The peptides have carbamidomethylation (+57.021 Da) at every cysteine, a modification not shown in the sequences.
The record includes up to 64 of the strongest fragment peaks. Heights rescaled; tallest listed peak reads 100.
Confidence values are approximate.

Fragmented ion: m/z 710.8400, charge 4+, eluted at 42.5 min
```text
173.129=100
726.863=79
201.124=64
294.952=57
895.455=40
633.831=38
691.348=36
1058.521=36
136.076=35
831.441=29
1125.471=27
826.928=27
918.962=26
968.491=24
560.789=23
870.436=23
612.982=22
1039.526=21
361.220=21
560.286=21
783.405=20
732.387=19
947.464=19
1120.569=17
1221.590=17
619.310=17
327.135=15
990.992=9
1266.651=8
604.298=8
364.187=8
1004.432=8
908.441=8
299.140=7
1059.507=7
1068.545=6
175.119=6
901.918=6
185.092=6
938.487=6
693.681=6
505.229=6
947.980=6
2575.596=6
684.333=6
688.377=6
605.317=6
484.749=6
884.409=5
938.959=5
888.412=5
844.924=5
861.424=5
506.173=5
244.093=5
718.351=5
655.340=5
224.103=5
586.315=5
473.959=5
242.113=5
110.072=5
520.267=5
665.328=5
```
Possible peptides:
1. SLSSSEDGPSGPSSLADGGLAHNLQDSVR (near certain)
Mods: none | Monoisotopic mass: 2839.3220 Da | Precursor mass error: +3.1 ppm | Matched intensity: 59% | Bonds covered: 17 of 28 | Residues whose order the peaks leave open: S1-L2, S3-P9, G19-L20, N23-L24, Q25-D26, S27-V28
Explained peaks: Imm-H 110.072, a2+ 173.129, y1+ 175.119, internal PS 185.092, b2+ 201.124, internal GPS-H2O 224.103, internal GPS 242.113, internal QD 244.093, y3+ 361.220, y8++ 484.749, y9++ 520.267, y5+ 604.298, y11++ 605.317, y18+++ 612.982, y12++ 633.831, y13++ 691.348, y14-NH3++ 718.351, y14++ 726.863, y15++ 783.405, y16++ 826.928, y7+ 831.441, y17-H2O++ 861.424, y17++ 870.436, y18++ 918.962, y19-NH3++ 938.959, y19++ 947.464, y8+ 968.491, y20++ 990.992, y9+ 1039.526, y22-NH3++ 1059.507, y12+ 1266.651

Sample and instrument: Taxon: Homo sapiens. Protease for the digest: trypsin. Fragment ions were generated by HCD.